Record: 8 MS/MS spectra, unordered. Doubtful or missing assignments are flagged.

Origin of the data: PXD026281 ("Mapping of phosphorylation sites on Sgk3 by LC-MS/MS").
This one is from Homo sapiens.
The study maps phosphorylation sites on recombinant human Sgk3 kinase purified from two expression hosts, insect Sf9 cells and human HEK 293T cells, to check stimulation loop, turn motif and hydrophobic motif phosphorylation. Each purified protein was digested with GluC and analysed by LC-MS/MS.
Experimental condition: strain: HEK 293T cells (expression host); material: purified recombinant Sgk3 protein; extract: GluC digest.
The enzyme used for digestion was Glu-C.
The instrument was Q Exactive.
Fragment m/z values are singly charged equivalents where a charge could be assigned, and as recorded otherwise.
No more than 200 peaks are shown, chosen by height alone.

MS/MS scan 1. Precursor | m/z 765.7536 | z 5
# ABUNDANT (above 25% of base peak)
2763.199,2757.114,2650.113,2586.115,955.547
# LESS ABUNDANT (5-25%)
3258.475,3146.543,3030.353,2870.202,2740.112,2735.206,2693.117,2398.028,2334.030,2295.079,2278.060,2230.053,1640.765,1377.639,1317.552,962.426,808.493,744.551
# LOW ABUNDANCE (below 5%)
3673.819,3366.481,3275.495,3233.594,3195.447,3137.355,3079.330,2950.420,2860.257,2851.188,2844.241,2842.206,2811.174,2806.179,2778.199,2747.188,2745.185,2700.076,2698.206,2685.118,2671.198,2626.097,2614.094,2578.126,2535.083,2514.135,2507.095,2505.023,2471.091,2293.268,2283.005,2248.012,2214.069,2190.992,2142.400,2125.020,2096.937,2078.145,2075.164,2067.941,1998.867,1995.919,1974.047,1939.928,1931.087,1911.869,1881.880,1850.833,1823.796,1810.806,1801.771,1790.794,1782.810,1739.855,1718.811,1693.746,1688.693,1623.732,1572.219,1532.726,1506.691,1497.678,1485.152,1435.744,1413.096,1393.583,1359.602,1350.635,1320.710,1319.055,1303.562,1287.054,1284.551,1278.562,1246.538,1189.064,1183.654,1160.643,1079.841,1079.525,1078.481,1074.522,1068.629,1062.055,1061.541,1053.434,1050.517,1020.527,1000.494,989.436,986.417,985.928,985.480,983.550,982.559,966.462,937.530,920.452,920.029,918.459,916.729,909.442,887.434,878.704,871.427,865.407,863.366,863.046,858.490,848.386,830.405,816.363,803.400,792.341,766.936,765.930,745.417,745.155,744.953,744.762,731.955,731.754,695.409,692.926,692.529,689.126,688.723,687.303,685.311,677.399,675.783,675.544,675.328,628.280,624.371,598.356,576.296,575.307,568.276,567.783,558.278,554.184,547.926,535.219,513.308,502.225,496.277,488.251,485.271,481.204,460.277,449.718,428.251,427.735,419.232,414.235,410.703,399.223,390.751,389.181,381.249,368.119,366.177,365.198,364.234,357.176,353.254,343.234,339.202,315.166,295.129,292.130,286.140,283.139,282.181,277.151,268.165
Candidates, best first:
1. GRC[Carbamidomethyl]GGRM[Dioxidation]FDC[Carbamidomethyl]RDVAFTVGEGEDHDIPIGIDKALE: 30%
Fragment assignments: y4 460.277, b9++ 535.219, y5-NH3 558.278, y5 575.307, y7 745.417, y8 858.490, y9-H2O 937.530, y9 955.547, y10 1068.629, y11 1183.654, y12 1320.710, y13 1435.744, b32++ 1782.810, b22 2505.023, b24-NH3 2740.112, b24 2757.114, a25 2842.206, b25 2870.202, b28 3137.355

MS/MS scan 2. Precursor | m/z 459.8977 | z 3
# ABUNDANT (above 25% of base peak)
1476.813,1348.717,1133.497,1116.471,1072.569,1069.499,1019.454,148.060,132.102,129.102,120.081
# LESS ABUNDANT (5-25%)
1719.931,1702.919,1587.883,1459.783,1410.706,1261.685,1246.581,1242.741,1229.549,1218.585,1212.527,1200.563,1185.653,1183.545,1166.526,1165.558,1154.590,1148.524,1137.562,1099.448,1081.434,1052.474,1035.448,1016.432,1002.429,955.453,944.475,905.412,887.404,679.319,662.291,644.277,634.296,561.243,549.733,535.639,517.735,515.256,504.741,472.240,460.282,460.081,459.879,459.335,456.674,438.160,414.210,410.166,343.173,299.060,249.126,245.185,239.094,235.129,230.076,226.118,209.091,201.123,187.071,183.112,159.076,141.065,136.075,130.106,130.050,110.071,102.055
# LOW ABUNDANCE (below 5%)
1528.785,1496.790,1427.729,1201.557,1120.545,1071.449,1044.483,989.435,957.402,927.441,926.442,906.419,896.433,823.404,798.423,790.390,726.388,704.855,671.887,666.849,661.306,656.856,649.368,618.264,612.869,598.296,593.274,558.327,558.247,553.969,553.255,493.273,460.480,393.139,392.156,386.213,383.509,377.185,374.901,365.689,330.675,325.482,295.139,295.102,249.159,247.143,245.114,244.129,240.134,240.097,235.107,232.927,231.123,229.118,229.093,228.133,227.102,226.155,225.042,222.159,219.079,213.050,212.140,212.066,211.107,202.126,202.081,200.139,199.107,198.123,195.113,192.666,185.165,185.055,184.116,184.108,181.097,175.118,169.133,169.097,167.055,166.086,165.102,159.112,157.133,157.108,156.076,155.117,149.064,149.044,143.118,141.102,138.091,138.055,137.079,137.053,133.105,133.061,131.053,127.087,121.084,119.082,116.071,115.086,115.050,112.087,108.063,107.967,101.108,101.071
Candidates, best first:
1. GERAM[Oxidation]TKDNNLL: 99%
Monoisotopic mass: 1376.6718 Da; Cleavages seen: 10 of 11; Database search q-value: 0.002
Fragment assignments: immonium K 101.108, immonium E 102.055, immonium R-NH3 112.087, y1 132.102, y1 iso1 133.105, a2 159.076, b2 187.071, y2 245.185, b3 343.173, internal M[Oxidation]TK 377.185, a4 386.213, b4 414.210, b10-H2O++ 558.247, b5 561.243, b6-CH4SO 598.296, a6 634.296, b6-H2O 644.277, b6 662.291, b7-CH4SO 726.388, b7 790.390, b8-H2O 887.404, b8 905.412, b8 iso1 906.419, b9-CH4SO 955.453, b9-NH3 1002.429, b9 1019.454, b10-CH4SO 1069.499, b10-NH3 1116.471, b10 1133.497, a11 1218.585, b11-NH3 1229.549, b11 1246.581

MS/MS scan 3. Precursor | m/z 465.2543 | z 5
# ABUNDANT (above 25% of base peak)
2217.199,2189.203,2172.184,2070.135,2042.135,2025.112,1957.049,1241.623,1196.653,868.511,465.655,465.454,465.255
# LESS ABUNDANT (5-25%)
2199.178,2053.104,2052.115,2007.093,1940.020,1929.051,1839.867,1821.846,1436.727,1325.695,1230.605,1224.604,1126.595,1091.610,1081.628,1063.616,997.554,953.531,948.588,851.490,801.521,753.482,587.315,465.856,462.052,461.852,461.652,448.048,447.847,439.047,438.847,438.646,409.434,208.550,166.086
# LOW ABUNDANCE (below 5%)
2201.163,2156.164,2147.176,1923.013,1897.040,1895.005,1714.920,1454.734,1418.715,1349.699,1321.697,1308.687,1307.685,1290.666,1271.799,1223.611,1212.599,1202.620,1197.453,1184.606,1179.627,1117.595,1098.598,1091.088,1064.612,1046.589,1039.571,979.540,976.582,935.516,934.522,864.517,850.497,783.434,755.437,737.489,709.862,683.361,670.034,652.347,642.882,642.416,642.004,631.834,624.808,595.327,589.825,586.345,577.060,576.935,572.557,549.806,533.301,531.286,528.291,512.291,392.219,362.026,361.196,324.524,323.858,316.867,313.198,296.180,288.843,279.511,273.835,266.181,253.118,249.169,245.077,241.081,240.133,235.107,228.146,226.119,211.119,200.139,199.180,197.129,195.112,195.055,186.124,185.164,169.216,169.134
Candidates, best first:
1. ARIRQKDEEDKARFRGIFS: 99%
Monoisotopic mass: 2321.2353 Da; Cleavages seen: 12 of 18; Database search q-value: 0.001
Fragment assignments: internal KA 200.139, b2-NH3 211.119, b2 228.146, y2-H2O 235.107, internal DE 245.077, b4++ 249.169, y2 253.118, b5++ 313.198, internal FRG 361.196, precursor-H2O^5 461.652, precursor-NH3^5 461.852, precursor-NH3^5 iso1 462.052, precursor^5 465.255, precursor^5 iso1 465.454, precursor^5 iso2 465.655, precursor^5 iso3 465.856, internal RQKD 528.291, y10-H2O++ 589.825, b6 753.482, b7-H2O 850.497, b7-NH3 851.490, b7 868.511, y8 953.531, b8-H2O 979.540, b8 997.554, y9-H2O 1063.616, y9-H2O iso1 1064.612, y9 1081.628, a9 1098.598, y18-NH3++ 1117.595, b9 1126.595, y10-NH3 1179.627, y10 1196.653, b10-H2O 1223.611, b10-NH3 1224.604, b10 1241.623, y11-H2O 1307.685, y11-H2O iso1 1308.687, y11 1325.695, y12-H2O 1436.727, y12 1454.734, a16 1929.051, b16-NH3 1940.020, b16 1957.049, a17 2042.135, b17-H2O 2052.115, b17-H2O iso1 2053.104, b17 2070.135, a18 2189.203, b18-H2O 2199.178, b18 2217.199

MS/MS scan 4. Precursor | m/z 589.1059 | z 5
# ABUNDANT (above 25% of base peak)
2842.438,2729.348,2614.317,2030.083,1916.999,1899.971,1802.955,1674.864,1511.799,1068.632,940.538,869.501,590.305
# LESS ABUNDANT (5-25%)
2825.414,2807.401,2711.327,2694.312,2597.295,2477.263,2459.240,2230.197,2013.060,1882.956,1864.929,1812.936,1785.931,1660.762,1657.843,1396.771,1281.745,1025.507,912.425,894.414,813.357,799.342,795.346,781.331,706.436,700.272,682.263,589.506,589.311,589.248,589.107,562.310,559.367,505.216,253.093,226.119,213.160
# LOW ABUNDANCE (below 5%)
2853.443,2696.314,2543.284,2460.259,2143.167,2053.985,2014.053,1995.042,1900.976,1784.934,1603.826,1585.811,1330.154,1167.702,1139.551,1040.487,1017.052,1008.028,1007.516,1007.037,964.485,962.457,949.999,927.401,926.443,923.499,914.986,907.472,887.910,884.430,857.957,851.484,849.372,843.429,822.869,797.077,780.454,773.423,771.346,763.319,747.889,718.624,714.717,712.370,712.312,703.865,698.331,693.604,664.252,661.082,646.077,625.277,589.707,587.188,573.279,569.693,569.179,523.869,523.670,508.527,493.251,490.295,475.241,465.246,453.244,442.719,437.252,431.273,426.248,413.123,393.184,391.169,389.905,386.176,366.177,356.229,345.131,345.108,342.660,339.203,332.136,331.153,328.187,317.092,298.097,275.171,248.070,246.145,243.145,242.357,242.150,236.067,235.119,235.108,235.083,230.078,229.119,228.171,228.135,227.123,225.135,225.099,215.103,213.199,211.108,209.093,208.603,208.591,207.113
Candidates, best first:
1. VLDHC[Carbamidomethyl]SSILNKYDDNVKAYFKRGKA: 99%
Monoisotopic mass: 2940.4916 Da; Cleavages seen: 22 of 24; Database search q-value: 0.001
Fragment assignments: internal AY-CO 207.113, b2 213.160, internal DH-CO 225.099, internal LN 228.135, internal VK 228.171, internal LD 229.119, internal DN 230.078, internal AY 235.108, internal NK 243.145, internal C[Carbamidomethyl]S 248.070, internal DH 253.093, y3 275.171, internal HC[Carbamidomethyl] 298.097, b3 328.187, internal LNK 356.229, internal LDH 366.177, y10+++ 389.905, b7-H2O++ 391.169, internal DHC[Carbamidomethyl] 413.123, y4 431.273, a4 437.252, b4 465.246, y22^5 523.670, y22^5 iso1 523.869, y5 559.367, precursor^5 589.107, precursor^5 iso1 589.311, precursor^5 iso2 589.506, precursor^5 iso3 589.707, b5 625.277, y6 706.436, b6 712.312, y13-NH3++ 747.889, a7 771.346, b7-H2O 781.331, b7 799.342, y7 869.501, a8 884.430, b15++ 887.910, b8-H2O 894.414, b8 912.425, y8 940.538, y16-H2O++ 949.999, y17-NH3++ 1007.037, b9 1025.507, y9 1068.632, b10 1139.551, y10 1167.702, y11 1281.745, y12 1396.771, y13 1511.799, y14-NH3 1657.843, b14 1660.762, y14 1674.864, y15-H2O 1784.934, y15-NH3 1785.931, y15 1802.955, y16-NH3 1899.971, y16-NH3 iso1 1900.976, y16 1916.999, y17-NH3 2013.060, y17-NH3 iso1 2014.053, y17 2030.083, y18 2143.167, y19 2230.197, y21-H2O 2459.240, y21-H2O iso1 2460.259, y21 2477.263, y22-NH3 2597.295, y22 2614.317, y23-H2O 2711.327, y23 2729.348, y24-NH3 2825.414, y24 2842.438

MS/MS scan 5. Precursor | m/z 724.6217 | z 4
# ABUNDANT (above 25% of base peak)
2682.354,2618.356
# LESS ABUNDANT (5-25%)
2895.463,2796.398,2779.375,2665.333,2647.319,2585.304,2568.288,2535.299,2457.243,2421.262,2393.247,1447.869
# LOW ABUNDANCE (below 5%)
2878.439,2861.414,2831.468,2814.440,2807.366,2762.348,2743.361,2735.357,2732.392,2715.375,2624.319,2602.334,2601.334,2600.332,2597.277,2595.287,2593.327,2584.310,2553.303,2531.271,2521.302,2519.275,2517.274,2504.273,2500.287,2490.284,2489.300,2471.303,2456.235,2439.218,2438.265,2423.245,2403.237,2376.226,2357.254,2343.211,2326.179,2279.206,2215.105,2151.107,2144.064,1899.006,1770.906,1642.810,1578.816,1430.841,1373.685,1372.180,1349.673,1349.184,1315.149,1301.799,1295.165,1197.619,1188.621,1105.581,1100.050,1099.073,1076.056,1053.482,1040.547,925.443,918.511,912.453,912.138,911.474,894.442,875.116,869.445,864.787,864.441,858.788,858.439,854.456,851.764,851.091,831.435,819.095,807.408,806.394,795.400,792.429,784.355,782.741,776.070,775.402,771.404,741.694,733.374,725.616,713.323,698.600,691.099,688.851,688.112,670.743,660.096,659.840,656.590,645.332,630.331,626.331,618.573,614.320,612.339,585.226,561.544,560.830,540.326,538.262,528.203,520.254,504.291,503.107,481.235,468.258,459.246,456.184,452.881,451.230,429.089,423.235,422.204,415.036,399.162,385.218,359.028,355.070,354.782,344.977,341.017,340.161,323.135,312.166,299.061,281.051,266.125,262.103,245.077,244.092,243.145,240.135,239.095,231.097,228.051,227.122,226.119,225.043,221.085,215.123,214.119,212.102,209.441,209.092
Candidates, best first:
1. VNPQNKAARLQISM[Oxidation]C[Carbamidomethyl]QKKAKEH[Carbamidomethyl]NE: 30%
Fragment assignments: internal NP 212.102, b2 214.119, b2 iso1 215.123, internal PQ 226.119, internal PQ iso1 227.122, internal NK 243.145, y2-H2O 244.092, y2-NH3 245.077, y2 262.103, internal NPQ 340.161, internal NKAA 385.218, b4-NH3 422.204, y3 456.184, internal PQNK 468.258, y4 585.226, y5 713.323, y6 784.355, b15++ 864.441, y7-H2O 894.442, y7 912.453, y8 1040.547, y17 2144.064, y18-CH4SO 2151.107, y18 2215.105, y19-CH4SO 2279.206, y19-NH3 2326.179, y19 2343.211, y20-CH4SO 2393.247, b21-NH3 2423.245, y20-H2O 2439.218, y20 2457.243, y21-CH4SO 2521.302, y21-NH3 2568.288, y21 2585.304, y22-CH4SO 2618.356, y22-NH3 2665.333, y22 2682.354, y23-CH4SO 2732.392, y23-NH3 2779.375, y23 2796.398, precursor 2895.463

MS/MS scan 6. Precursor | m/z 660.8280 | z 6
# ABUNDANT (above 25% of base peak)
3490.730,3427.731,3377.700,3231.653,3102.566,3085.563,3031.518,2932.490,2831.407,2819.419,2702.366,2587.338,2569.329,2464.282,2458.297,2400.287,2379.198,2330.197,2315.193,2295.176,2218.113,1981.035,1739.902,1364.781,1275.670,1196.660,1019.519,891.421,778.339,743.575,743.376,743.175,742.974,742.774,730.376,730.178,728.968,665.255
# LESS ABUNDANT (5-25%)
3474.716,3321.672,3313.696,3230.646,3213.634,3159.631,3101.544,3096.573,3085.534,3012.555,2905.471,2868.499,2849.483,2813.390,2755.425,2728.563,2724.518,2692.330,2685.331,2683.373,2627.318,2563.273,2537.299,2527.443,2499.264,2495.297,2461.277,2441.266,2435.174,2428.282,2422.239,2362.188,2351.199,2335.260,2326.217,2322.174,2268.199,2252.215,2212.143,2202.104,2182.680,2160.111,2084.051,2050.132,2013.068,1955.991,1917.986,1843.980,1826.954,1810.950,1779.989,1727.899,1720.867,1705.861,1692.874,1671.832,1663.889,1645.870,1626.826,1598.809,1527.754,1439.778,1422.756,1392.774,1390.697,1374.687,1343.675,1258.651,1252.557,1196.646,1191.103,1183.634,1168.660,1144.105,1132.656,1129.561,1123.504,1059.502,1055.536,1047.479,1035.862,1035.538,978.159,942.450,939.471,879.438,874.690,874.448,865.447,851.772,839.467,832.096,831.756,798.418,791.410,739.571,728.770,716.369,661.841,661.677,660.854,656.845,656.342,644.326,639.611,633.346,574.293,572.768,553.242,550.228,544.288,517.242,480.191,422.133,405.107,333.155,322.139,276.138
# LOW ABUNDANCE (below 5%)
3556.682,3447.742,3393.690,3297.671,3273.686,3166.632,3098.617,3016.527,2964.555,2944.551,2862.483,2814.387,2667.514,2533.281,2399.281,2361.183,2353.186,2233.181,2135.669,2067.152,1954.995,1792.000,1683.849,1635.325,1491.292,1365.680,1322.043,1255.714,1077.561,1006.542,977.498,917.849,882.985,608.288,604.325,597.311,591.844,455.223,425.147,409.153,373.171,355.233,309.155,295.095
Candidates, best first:
1. SYAFNM[Oxidation]KATVEDEKLQGK[Trimethyl]INDEDKQKILDKC[Carbamidomethyl]NE: 30%
2. SYAFNM[Oxidation]KATVEDEK[Trimethyl]LQGKINDEDKQKILDKC[Carbamidomethyl]NE: 25%
3. SYAFNM[Oxidation]K[Trimethyl]ATVEDEKLQGKINDEDKQKILDKC[Carbamidomethyl]NE: 20%
These differ only in where the modification sits.
Fragment assignments for the leading candidate: b3 322.139, internal AFN 333.155, internal DEK 373.171, y3-NH3 405.107, internal FNM[Oxidation] 409.153, y3 422.133, internal AFNM[Oxidation] 480.191, internal LDKC[Carbamidomethyl] 517.242, y4 550.228, y9++ 574.293, y5 665.255, y6 778.339, y7 891.421, y24+++ 977.498, y8 1019.519, y27+++ 1077.561, y9-H2O 1129.561, y10-NH3 1258.651, y10 1275.670, y11 1390.697, b29++ 1705.861, b19 2212.143, y19 2330.197, y20-NH3 2441.266, y20 2458.297, y21-H2O 2569.329, y21 2587.338, y22-NH3 2685.331, y22 2702.366, y23 2831.407, y25 3031.518, y26-NH3 3085.534, y26 3102.566, y27-NH3 3213.634, y27 3230.646, y28-CH4SO 3313.696, y28 3377.700, b29-NH3 3393.690, y29-CH4SO 3427.731, y29-NH3 3474.716

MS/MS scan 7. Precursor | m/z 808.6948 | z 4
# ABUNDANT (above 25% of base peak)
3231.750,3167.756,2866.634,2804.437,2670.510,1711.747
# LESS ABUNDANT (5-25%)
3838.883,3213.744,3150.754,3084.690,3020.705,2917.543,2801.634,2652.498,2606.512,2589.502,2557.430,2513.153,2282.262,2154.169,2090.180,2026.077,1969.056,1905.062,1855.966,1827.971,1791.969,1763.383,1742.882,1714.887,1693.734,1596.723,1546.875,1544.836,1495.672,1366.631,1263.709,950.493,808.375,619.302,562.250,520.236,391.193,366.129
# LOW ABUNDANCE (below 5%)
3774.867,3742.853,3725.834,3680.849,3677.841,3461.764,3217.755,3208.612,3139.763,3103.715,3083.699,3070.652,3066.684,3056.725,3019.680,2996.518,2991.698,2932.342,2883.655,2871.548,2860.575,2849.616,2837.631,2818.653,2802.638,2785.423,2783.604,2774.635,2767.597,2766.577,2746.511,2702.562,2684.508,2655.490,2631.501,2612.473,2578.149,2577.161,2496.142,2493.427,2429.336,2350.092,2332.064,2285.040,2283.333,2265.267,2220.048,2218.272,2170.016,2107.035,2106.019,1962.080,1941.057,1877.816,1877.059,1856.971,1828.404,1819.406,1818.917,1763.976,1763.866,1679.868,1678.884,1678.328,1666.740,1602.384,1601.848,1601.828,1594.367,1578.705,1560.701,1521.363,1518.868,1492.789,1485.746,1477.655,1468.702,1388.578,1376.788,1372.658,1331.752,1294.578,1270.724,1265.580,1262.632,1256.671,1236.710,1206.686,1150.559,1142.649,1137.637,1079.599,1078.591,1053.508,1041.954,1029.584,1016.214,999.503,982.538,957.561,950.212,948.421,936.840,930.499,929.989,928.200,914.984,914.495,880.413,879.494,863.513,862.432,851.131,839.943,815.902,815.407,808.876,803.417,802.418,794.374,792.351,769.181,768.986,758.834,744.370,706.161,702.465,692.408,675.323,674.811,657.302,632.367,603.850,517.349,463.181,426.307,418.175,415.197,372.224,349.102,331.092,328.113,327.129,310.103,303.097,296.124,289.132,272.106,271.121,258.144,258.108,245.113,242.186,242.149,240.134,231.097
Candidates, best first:
1. GTVLDDSRARGKPM[Oxidation]ELIIGKKFKLPVW[Dioxidation]E: 35%
Fragment assignments: b3-H2O 240.134, b3 258.144, y2 366.129, internal PVW[Dioxidation] 415.197, internal KFKL 517.349, y4 562.250, y9++ 603.850, y26++++ 769.181, b15++ 815.407, b15++ iso1 815.902, y7 950.493, y8 1078.591, y9 1206.686, b12 1256.671, y10 1263.709, y11 1376.788, b16-CH4SO 1678.884, a16 1714.887, b16 1742.882, b17-CH4SO 1791.969, a17 1827.971, b17 1855.966, b17 iso1 1856.971, b18-CH4SO 1905.062, a18 1941.057, b19-CH4SO 1962.080, b18 1969.056, b19 2026.077, b20-CH4SO 2090.180, b20 2154.169, b21-CH4SO 2218.272, b21 2282.262, b22 2429.336, b23-CH4SO 2493.427, b23 2557.430, b24-CH4SO 2606.512, y22 2631.501, b24-H2O 2652.498, b24 2670.510, y23 2746.511, b26-CH4SO 2802.638, b26-NH3 2849.616, b26 2866.634, b27-CH4SO 3020.705, b27-H2O 3066.684, b27 3084.690, precursor 3231.750

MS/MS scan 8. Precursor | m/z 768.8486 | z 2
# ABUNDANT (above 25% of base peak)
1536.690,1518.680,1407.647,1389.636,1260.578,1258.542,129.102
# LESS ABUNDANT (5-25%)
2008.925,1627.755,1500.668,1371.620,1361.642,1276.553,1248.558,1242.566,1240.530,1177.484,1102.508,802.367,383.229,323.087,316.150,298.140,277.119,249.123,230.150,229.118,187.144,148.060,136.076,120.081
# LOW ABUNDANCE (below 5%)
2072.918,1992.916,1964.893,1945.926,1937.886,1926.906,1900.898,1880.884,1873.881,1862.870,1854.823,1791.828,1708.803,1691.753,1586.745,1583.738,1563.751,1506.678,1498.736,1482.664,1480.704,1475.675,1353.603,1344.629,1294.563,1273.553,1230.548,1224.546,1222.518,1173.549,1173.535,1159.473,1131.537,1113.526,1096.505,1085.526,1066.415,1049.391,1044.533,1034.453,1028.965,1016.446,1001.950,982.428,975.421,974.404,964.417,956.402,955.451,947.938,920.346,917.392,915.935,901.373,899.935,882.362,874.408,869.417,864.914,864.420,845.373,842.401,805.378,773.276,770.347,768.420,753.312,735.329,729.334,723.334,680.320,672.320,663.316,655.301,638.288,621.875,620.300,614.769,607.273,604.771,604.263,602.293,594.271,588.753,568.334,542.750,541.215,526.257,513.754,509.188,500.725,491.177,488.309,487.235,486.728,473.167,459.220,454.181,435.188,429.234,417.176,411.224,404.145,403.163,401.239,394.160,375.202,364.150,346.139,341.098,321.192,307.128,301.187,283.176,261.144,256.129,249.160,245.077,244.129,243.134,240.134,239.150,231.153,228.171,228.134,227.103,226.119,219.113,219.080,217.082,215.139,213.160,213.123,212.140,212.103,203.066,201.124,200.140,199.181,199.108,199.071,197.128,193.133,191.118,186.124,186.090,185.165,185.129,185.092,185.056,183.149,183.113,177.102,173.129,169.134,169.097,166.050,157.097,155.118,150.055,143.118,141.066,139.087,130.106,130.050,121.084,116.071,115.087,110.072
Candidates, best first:
1. FESAKGDFEKVLE with a calcium ion in place of two protons (+37.947 Da) (unlocalised): 90%
Fragment assignments: immonium F 120.081, immonium F iso1 121.084, y1-H2O 130.050, y1 148.060, y2-H2O 243.134, a2 249.123, y2 261.144, b2 277.119, b3-H2O 346.139, b3 364.150, b4-H2O 417.176, b4 435.188, y4 488.309, y9-H2O++ 542.750, b6-H2O 602.293, b6 620.300, y5 655.301, b7 735.329, y6 802.367, y7 917.392, y8-H2O 956.402, b9 1049.391, y9 1102.508, b10-H2O 1159.473, y10 1173.549, b10 1177.484, y11-H2O 1242.566, a11 1248.558, b11-H2O 1258.542, y11 1260.578, b11 1276.553, a12 1361.642, b12-H2O 1371.620, b12 1389.636, precursor 1536.690